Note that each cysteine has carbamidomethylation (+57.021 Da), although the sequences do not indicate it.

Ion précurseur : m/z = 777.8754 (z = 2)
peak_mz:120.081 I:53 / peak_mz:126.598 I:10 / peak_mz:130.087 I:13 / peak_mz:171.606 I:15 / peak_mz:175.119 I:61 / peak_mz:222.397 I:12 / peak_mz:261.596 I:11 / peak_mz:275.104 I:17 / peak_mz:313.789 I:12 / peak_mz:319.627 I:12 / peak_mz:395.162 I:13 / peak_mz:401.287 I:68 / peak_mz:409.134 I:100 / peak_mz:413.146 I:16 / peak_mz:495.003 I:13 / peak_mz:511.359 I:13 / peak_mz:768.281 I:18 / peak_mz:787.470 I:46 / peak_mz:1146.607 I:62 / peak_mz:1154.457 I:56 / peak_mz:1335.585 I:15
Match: unknown
Observed mass: 1553.736 Da

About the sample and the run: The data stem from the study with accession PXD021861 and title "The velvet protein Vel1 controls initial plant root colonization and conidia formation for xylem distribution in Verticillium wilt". Sampled organism(s): Verticillium dahliae JR2. Sample conditions: strain: JR2; material: mycelium; medium: potato dextrose medium; time: 72 h growth; extract: GFP-Trap affinity pull-down. The protein sample was treated with trypsin for digestion. The experiment used Q Exactive HF as its mass spectrometer. Processing: isotope clusters collapsed and converted to charge 1; other peaks left as measured.